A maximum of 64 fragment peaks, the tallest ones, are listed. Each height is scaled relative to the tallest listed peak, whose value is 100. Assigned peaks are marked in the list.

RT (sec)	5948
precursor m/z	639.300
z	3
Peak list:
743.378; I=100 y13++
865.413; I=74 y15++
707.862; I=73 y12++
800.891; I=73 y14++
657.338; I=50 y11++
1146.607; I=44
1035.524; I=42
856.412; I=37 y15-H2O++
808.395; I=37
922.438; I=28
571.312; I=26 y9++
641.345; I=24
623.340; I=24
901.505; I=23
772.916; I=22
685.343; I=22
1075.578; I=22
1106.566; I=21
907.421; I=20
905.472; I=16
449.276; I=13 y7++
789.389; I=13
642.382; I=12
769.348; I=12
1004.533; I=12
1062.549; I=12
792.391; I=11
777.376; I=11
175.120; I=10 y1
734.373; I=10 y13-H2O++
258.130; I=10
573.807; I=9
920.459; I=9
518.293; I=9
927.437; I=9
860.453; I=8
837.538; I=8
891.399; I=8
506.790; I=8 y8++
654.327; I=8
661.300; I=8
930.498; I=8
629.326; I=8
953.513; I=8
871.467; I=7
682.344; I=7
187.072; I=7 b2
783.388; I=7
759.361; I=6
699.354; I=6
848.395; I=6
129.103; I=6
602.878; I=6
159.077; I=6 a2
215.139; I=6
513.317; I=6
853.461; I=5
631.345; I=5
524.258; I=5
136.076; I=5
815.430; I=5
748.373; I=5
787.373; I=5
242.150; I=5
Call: GEEDATGDEDRVPWALR
Certainty: 99%
Modifications: none | Calculated mass: 1914.8708 Da | Matched intensity: 43% | Bond coverage: 9 of 16 | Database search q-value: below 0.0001 | Protein: Signal peptidase (BN1205_031760, B9QND8) | Position in protein: 1214-1230 | Order not shown by the fragments: G1-E2, G7-D8, R11-L16

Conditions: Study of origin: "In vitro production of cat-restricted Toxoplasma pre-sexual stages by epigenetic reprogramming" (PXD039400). Species in the dataset: Homo sapiens and Toxoplasma gondii RH. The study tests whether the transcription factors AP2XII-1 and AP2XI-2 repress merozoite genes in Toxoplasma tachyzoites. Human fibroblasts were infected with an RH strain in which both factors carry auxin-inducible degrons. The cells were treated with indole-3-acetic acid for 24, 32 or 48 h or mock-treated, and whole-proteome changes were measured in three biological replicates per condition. Sample conditions: strain: RH AP2XII-1 mAID / AP2XI-2 mAID; material: infected human foreskin fibroblast cells; genotype: AP2XII-1 and AP2XI-2 conditional double knockdown (auxin-inducible degron); treatment: indole-3-acetic acid (AP2 depletion); time: 48 h; medium: DMEM with 10% fetal bovine serum. The proteins were cleaved with trypsin. Instrument for these spectra: Q Exactive HF.